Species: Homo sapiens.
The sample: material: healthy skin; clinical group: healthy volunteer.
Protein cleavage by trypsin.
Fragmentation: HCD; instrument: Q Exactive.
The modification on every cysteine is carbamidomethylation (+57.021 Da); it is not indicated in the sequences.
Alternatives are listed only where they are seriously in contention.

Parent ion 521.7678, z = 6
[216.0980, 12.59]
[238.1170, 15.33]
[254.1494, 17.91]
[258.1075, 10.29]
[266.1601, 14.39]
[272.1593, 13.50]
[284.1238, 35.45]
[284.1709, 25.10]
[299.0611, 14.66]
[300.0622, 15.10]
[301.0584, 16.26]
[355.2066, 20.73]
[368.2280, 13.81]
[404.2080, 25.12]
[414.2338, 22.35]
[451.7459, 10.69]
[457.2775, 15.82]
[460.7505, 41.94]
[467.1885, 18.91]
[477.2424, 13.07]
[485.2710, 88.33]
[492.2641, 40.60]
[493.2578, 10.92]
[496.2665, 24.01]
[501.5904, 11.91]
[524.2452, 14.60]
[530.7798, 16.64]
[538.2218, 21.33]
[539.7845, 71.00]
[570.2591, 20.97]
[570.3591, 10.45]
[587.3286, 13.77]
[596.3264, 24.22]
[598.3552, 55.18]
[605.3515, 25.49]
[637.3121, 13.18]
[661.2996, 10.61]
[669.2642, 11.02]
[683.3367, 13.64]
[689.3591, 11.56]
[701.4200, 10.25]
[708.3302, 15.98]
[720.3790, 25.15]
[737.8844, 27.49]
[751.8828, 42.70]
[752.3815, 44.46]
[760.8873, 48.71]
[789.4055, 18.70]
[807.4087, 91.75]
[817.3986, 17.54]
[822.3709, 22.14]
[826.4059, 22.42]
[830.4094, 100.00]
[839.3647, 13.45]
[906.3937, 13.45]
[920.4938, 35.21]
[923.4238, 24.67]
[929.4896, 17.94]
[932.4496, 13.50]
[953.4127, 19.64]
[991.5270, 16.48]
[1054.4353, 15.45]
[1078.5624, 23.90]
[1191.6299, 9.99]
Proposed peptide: KVADALTNAVAHVDDMPN[+0.9840]ALSALSDLHAHK (secure)
Mods: deamidation on N18
Calculated monoisotopic mass: 3124.5611 Da
Error: +0.6 ppm
Bonds covered: 17 of 29
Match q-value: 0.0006
Neutral mass: 3124.563 Da
Identified fragments:
[216.0980, 12.59] (int TN)
[238.1170, 15.33] (unassigned)
[254.1494, 17.91] (int ALS-H2O)
[258.1075, 10.29] (int ADA)
[266.1601, 14.39] (y2-H2O)
[272.1593, 13.50] (int ALS)
[284.1238, 35.45] (int PN[+0.9840]A)
[284.1709, 25.10] (y2)
[299.0611, 14.66] (unassigned)
[300.0622, 15.10] (unassigned)
[301.0584, 16.26] (unassigned)
[355.2066, 20.73] (y3)
[368.2280, 13.81] (unassigned)
[404.2080, 25.12] (y7++)
[414.2338, 22.35] (b4)
[451.7459, 10.69] (y8-H2O++)
[457.2775, 15.82] (a5)
[460.7505, 41.94] (y8++)
[467.1885, 18.91] (int HVDD)
[477.2424, 13.07] (unassigned)
[485.2710, 88.33] (b5)
[492.2641, 40.60] (y4)
[493.2578, 10.92] (unassigned)
[496.2665, 24.01] (y9++)
[501.5904, 11.91] (unassigned)
[524.2452, 14.60] (unassigned)
[530.7798, 16.64] (y10-H2O++)
[538.2218, 21.33] (unassigned)
[539.7845, 71.00] (y10++)
[570.2591, 20.97] (unassigned)
[570.3591, 10.45] (a6)
[587.3286, 13.77] (unassigned)
[596.3264, 24.22] (b12++)
[598.3552, 55.18] (b6)
[605.3515, 25.49] (y5)
[637.3121, 13.18] (unassigned)
[661.2996, 10.61] (unassigned)
[669.2642, 11.02] (unassigned)
[683.3367, 13.64] (b20+++)
[689.3591, 11.56] (y13++)
[701.4200, 10.25] (unassigned)
[708.3302, 15.98] (unassigned)
[720.3790, 25.15] (y6)
[737.8844, 27.49] (y14++)
[751.8828, 42.70] (b15-H2O++)
[752.3815, 44.46] (b15-H2O++ 13C)
[760.8873, 48.71] (b15++)
[789.4055, 18.70] (y7-H2O)
[807.4087, 91.75] (y7)
[817.3986, 17.54] (b16-H2O++)
[822.3709, 22.14] (unassigned)
[826.4059, 22.42] (b16++)
[830.4094, 100.00] (unassigned)
[839.3647, 13.45] (unassigned)
[906.3937, 13.45] (unassigned)
[920.4938, 35.21] (y8)
[923.4238, 24.67] (unassigned)
[929.4896, 17.94] (unassigned)
[932.4496, 13.50] (b18++)
[953.4127, 19.64] (unassigned)
[991.5270, 16.48] (y9)
[1054.4353, 15.45] (unassigned)
[1078.5624, 23.90] (y10)
[1191.6299, 9.99] (unassigned)